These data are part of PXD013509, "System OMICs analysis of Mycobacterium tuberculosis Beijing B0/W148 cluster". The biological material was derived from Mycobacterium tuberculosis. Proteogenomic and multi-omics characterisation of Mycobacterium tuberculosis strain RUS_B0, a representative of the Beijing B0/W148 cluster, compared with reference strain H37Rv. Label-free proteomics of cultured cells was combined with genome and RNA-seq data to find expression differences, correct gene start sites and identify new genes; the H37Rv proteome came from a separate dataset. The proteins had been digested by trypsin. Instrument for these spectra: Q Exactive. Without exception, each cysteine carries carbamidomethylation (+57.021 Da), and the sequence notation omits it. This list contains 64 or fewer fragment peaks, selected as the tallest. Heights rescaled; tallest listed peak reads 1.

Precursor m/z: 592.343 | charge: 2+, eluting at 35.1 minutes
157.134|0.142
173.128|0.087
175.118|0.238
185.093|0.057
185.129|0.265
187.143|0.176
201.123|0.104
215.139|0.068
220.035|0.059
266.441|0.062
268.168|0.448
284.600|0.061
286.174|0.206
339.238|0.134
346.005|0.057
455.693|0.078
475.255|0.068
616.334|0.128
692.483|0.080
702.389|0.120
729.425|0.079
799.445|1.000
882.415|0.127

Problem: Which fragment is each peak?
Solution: y1 +R at 175.118; y5 at 475.255; y8 +GGL at 702.389; y9 +P at 799.445; b2 +LA at 185.129; b3 +T at 286.174; b3-H2O at 268.168; a2 at 157.134; internal TV-CO at 173.128; internal TV at 201.123

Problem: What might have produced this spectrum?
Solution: LATVPGGLSAAAR
Certainty: confident

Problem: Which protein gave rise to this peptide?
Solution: NADH-quinone oxidoreductase subunit G (nuoG, P9WIV9), residues 479 to 491.

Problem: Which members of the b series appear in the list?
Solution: b2 and b3.